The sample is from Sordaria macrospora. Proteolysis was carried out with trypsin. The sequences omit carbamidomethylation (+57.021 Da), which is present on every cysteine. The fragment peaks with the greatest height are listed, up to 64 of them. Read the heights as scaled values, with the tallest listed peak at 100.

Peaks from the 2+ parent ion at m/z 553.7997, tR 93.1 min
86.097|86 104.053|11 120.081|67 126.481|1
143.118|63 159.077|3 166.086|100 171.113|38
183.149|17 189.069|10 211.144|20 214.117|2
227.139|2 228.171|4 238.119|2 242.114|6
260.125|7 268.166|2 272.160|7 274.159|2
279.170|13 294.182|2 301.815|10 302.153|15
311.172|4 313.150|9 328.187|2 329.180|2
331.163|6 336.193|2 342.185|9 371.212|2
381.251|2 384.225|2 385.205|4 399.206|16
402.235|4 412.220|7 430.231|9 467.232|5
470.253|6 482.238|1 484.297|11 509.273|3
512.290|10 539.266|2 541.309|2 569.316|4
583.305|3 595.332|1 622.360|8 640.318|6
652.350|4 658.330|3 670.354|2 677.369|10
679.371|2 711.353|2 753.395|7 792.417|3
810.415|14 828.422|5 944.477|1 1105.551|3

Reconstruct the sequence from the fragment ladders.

The precursor sits at m/z 553.7997 with charge 2+, so the neutral mass is 1105.585 Da.

The y ladder begins at 19.018 (water plus a proton) and is read from the C-terminus:
y1 166.086: +147.068 = F
y2 279.170: +113.084 = L/I
y3 336.193: +57.023 = G
y4 467.232: +131.039 = M
y6 677.369: +210.137 = a gap (could be L/I + P, in either order)
Taking the last y ion from MH+ leaves 429.22 = an unread stretch

b fragments, read from the N-terminus, starting with one proton (1.007):
b2 171.113: +170.106 = a gap (could be A + V, or G + L/I, in either order)
b3 272.160: +101.047 = T
b4 329.180: +57.020 = G
b5 430.231: +101.051 = T
b 828.422: +398.191 = an unread stretch
Last b ion to whole peptide (MH+, less water): 260.16 = a gap (could be F + L/I, in either order)

What the steps support is (170.106 Da)TGT(210.137 Da)MGLF; they leave the rest open. Leu and Ile weigh the same, so both are written L.

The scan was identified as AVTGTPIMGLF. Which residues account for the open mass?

Gap 170.106 -> AV (170.106)
Gap 210.137 -> PI (210.137)
Calculated mass 1105.584 Da; observed 1105.585 Da.

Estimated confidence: confident, 99%
Annotation: 166.086 y1, 279.170 y2, 336.193 y3, 467.232 y4, 677.369 y6, 171.113 b2, 272.160 b3, 329.180 b4, 430.231 b5, 828.422 b9, 311.172 b4-H2O, 412.220 b5-H2O, 509.273 b6-H2O, 622.360 b7-H2O, 753.395 b8-H2O, 810.415 b9-H2O, 143.118 a2, 402.235 a5, 159.077 int TG, 183.149 int PI-CO, 189.069 int MG, 211.144 int PI, 242.114 int TGT-H2O, 260.125 int TGT, 302.153 int IMG, 342.185 int PIM, 399.206 int PIMG, 512.290 int PIMGL, 86.097 imm. L/I, 104.053 imm. M, 120.081 imm. F